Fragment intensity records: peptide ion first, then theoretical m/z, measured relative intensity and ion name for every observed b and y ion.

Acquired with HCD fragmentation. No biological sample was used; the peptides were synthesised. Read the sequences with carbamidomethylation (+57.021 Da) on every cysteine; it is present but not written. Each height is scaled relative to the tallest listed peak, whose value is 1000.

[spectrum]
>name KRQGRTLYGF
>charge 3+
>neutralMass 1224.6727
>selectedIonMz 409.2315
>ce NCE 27
- 166.0863(350) "y1"
- 223.1077(160) "y2"
- 364.2197(20) "b6²⁺"
- 420.7617(120) "b7²⁺"
- 502.2934(370) "b8²⁺"
- 530.8041(1000) "b9²⁺"

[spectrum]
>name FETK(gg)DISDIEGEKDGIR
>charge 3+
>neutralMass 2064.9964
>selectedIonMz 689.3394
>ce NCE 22
- 175.1190(40) "y1"
- 277.1183(220) "b2"
- 345.2245(70) "y3"
- 378.1660(40) "b3"
- 387.7089(70) "y7²⁺"
- 452.2302(50) "y8²⁺"
- 460.2514(20) "y4"
- 508.7722(160) "y9²⁺"
- 525.7405(20) "b8²⁺"
- 566.2856(40) "y10²⁺"
- 582.2826(10) "b9²⁺"
- 588.3464(20) "y5"
- 609.8017(130) "y11²⁺"
- 620.3038(60) "b4"
- 646.8039(20) "b10²⁺"
- 666.3437(150) "y12²⁺"
- 675.3146(10) "b11²⁺"
- 717.3890(40) "y6"
- 723.8572(390) "y13²⁺"
- 735.3308(40) "b5"
- 774.4105(130) "y7"
- 844.9261(210) "y14²⁺"
- 848.4149(40) "b6"
- 861.3969(100) "b14²⁺"
- 895.4500(1000) "y15²⁺"
- 903.4531(70) "y8"
- 946.4496(20) "b16²⁺"
- 959.9713(50) "y16²⁺"
- 1050.4739(60) "b8"
- 1218.5961(10) "y11"
- 1292.6005(10) "b10"

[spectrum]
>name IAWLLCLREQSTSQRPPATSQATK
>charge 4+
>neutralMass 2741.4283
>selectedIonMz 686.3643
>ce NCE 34
- 147.1128(623) "y1"
- 185.1284(551) "b2"
- 248.1605(536) "y2"
- 319.1976(188) "y3"
- 371.2078(319) "b3"
- 484.2918(72) "b4"
- 534.2882(58) "y5"
- 624.9890(58) "y17³⁺"
- 635.3359(58) "y6"
- 636.3387(145) "y12²⁺"
- 662.6836(58) "y18³⁺"
- 685.8661(58) "b11²⁺"
- 686.8626(362) "y13²⁺"
- 716.0272(362) "y19³⁺"
- 730.3786(58) "y14²⁺"
- 753.7219(1000) "y20³⁺"
- 757.4066(72) "b6"
- 791.4166(797) "y21³⁺"
- 794.4079(72) "y15²⁺"
- 803.4258(87) "y8"
- 832.4323(58) "b22³⁺"
- 853.4430(464) "y22³⁺"
- 858.9292(72) "y16²⁺"
- 877.1220(333) "y23³⁺"
- 900.4785(290) "y9"
- 993.5218(72) "y18²⁺"
- 1073.5371(43) "y19²⁺"
- 1186.6212(72) "y21²⁺"

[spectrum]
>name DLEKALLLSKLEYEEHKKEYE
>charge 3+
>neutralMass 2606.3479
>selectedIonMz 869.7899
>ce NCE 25
- 229.1183(500) "b2"
- 856.4123(500) "y13²⁺"
- 912.9543(500) "y14²⁺"
- 1026.0385(500) "y16²⁺"
- 1061.5570(1000) "y17²⁺"

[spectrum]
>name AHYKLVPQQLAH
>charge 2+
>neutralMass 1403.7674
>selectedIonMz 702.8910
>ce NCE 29
- 156.0768(740) "y1"
- 209.1033(960) "b2"
- 227.1139(340) "y2"
- 340.1979(100) "y3"
- 372.1666(570) "b3"
- 468.2565(60) "y4"
- 469.2664(20) "b8²⁺"
- 500.2616(130) "b4"
- 517.3113(10) "y9²⁺"
- 533.2957(130) "b9²⁺"
- 589.8376(80) "b10²⁺"
- 596.3151(40) "y5"
- 598.8430(70) "y10²⁺"
- 613.3456(270) "b5"
- 625.3562(50) "b11²⁺"
- 667.3724(100) "y11²⁺"
- 693.3679(1000) "y6"
- 712.4141(610) "b6"
- 792.4363(240) "y7"
- 905.5203(210) "y8"
- 937.5254(30) "b8"
- 1033.6152(260) "y9"
- 1065.5840(50) "b9"
- 1178.6681(140) "b10"
- 1196.6786(350) "y10"
- 1249.7052(230) "b11"

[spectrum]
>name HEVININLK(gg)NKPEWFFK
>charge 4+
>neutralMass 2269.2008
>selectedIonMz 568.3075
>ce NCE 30
- 147.1128(120) "y1"
- 240.1343(30) "b4²⁺"
- 267.1088(210) "b2"
- 294.1812(150) "y2"
- 297.1557(70) "b5²⁺"
- 353.6978(40) "b6²⁺"
- 366.1772(430) "b3"
- 410.7192(10) "b7²⁺"
- 427.2158(100) "y6²⁺"
- 441.2496(90) "y3"
- 467.2613(20) "b8²⁺"
- 479.2613(370) "b4"
- 484.2662(80) "y10³⁺"
- 491.2633(20) "y7²⁺"
- 522.2805(70) "y11³⁺"
- 548.2847(120) "y8²⁺"
- 559.9752(20) "y12³⁺"
- 593.3042(1000) "b5"
- 597.9896(10) "y13³⁺"
- 627.3289(90) "y4"
- 645.3517(30) "b10²⁺"
- 669.3537(460) "y9²⁺"
- 706.3882(210) "b6"
- 708.7057(60) "b16³⁺"
- 725.8957(520) "y10²⁺"
- 756.3715(50) "y5"
- 782.9172(670) "y11²⁺"
- 820.4312(100) "b7"
- 822.4468(20) "b13²⁺"
- 839.4592(120) "y12²⁺"
- 853.4243(280) "y6"
- 896.4807(80) "y13²⁺"
- 933.5153(30) "b8"
- 981.5193(40) "y7"
- 1095.5621(80) "y8"